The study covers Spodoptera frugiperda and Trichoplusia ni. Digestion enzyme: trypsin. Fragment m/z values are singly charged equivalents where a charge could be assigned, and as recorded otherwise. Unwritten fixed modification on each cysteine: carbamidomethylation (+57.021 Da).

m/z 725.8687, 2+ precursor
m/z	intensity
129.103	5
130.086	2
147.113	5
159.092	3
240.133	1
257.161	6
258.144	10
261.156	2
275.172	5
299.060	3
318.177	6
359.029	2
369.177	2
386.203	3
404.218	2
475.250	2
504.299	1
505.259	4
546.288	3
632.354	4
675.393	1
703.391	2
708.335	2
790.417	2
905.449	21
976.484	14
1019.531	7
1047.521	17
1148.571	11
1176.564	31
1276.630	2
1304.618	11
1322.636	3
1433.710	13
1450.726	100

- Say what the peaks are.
  y1+ (147.113), y2+ (275.172), y3+ (404.218), y4+ (475.250), y5+ (546.288), b4+ (504.299), b5+ (632.354), b6+ (703.391), b7+ (790.417), b8+ (905.449), b9+ (976.484), b10+ (1047.521), b11+ (1176.564), b12+ (1304.618), y1-H2O+ (129.103), y1-NH3+ (130.086), y2-H2O+ (257.161), y2-NH3+ (258.144), y3-H2O+ (386.203), y12-H2O+ (1276.630), a6+ (675.393), a10+ (1019.531), a11+ (1148.571), precursor+ (1450.726)

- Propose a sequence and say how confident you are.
  RTFVQASDAAEQK
ID confidence: confident

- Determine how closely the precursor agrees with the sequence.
  m/z (calc) = 725.8679; error = +1.1 ppm.

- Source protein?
  Partner of xrn-2 protein 1-like (LOC118281042, A0A2H1VNE1, Spodoptera frugiperda), residues 85 to 97; the same sequence is also encoded elsewhere (other genes: 2).